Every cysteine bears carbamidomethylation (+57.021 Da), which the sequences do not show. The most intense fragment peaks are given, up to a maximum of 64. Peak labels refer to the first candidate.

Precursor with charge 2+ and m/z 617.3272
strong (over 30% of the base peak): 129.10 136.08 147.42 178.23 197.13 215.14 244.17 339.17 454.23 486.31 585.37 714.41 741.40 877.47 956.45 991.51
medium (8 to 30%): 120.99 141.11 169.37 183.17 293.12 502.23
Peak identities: y2+ at 244.17, y5+ at 486.31, y6+ at 585.37, y7+ at 714.41, y8+ at 877.47, y9+ at 991.51, y1-H2O+ at 129.10, b3-H2O+ at 339.17, b4-H2O+ at 502.23, a2+ at 215.14, imm(Y) at 136.08
Putative peptide: ELNYEVGGKPK, probability 0.99
PTMs: none | Molecular formula: C55H88N14O18 | Precursor mass error: -0.2 ppm | Share of listed intensity explained: 60% | Bonds covered: 6 of 10 | Source protein: Bis(5'-nucleosyl)-tetraphosphatase [asymmetrical] (LOC113505248, A0A7E5WSA8) | Position in protein: 74-84 | Neutral mass: 1232.640 Da | Order not shown by the fragments: E1-L2, G7-K9, P10-K11

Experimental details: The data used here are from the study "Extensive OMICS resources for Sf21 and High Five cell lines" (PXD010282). Organisms in this study: Spodoptera frugiperda and Trichoplusia ni. Sample details: strain: High Five; material: cells; extract: tryptic peptides, high pH reversed-phase prefractionated; method: MaxQuant Andromeda peak list, HCD FTMS. Protease used: trypsin. Charge deconvolution was applied to those fragments whose charge was readable.